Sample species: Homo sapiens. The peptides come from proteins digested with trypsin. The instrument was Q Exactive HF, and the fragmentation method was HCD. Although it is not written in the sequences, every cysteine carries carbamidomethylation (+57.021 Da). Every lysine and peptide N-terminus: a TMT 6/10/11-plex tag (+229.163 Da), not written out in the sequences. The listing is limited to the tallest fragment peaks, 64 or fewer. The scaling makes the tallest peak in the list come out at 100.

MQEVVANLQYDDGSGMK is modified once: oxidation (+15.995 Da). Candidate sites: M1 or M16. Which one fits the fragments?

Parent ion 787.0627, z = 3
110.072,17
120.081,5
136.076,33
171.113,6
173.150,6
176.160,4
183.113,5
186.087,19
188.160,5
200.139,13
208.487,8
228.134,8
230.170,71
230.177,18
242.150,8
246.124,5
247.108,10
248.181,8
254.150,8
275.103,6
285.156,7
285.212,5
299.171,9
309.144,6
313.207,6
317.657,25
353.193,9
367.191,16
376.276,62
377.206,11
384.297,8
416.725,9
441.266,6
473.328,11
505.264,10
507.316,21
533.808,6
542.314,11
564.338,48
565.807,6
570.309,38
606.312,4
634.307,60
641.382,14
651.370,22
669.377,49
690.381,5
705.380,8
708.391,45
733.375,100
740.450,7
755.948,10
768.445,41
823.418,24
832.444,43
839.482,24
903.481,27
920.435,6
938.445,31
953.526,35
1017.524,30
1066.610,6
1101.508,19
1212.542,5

A modification at M1 accounts for y3 at 564.338, b3 at 634.307 and b4 at 733.375, whereas one at M16 does not. Site: M1. Peptide: M[Oxidation]QEVVANLQYDDGSGMK.

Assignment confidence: near certain
Ions assigned:
376.276 → y1
507.316 → y2
564.338 → y3
651.370 → y4
708.391 → y5
823.418 → y6
938.445 → y7
1101.508 → y8
377.206 → b1
505.264 → b2
634.307 → b3
733.375 → b4
832.444 → b5
903.481 → b6
1017.524 → b7
690.381 → y5-18
920.435 → y7-18
1212.542 → y9-17
441.266 → b2-64
570.309 → b3-64
669.377 → b4-64
768.445 → b5-64
839.482 → b6-64
953.526 → b7-64
1066.610 → b8-64
606.312 → a3
705.380 → a4
171.113 → internal VA
186.087 → internal AN
200.139 → internal NL-28
228.134 → internal NL
242.150 → internal LQ
285.156 → internal VAN
299.171 → internal ANL
136.076 → imm. Y
230.170 → intact tag